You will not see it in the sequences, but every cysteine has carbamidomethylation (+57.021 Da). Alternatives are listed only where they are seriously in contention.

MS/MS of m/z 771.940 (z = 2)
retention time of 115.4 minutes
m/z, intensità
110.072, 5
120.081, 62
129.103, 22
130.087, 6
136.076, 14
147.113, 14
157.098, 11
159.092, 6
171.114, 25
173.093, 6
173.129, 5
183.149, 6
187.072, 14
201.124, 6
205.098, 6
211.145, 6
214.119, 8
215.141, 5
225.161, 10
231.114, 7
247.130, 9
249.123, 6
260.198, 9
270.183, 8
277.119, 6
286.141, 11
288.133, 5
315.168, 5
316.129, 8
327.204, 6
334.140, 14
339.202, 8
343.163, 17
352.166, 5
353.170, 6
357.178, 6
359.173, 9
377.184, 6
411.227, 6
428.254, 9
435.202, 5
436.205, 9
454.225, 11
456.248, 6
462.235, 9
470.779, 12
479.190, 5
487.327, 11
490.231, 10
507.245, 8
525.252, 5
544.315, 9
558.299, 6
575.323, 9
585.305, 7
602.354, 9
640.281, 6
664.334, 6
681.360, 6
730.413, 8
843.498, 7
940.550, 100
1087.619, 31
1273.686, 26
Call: IGVGEFPLQDNLLK (confidence 0.90)
Modified residues: none | Elemental formula: C71H115N17O21 | Theoretical neutral mass: 1541.8453 Da | Share of listed intensity explained: 71% | Protein: Fibronectin type-III domain-containing protein (NEMVEDRAFT_v1g242265, A7S1W3) | Location: 4021-4034 | Neutral mass: 1541.865 Da | Residues whose order the peaks leave open: I1-G2, N11-L12
Annotation:
147.11,y1
260.20,y2
487.33,y4
602.35,y5
730.41,y6
843.50,y7
940.55,y8
470.78,y8 2+
1087.62,y9
544.32,y9 2+
1273.69,y11
171.11,b2
270.18,b3
327.20,b4
456.25,b5
129.10,y1-H2O
130.09,y1-NH3
585.31,b6-H2O
428.25,a5
157.10,GV internal
183.15,PL-CO internal
187.07,GE internal
211.15,PL internal
214.12,GVG internal
249.12,EF-CO internal
277.12,EF internal
286.14,VGE internal
316.13,GEF-H2O internal
334.14,GEF internal
339.20,PLQ internal
343.16,DNL internal
357.18,LQD internal
681.36,PLQDNL internal
120.08,Imm-F

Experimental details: Taxon: Nematostella vectensis. The peptides come from proteins digested with trypsin. Tandem mass spectra were obtained on Q Exactive by means of HCD fragmentation.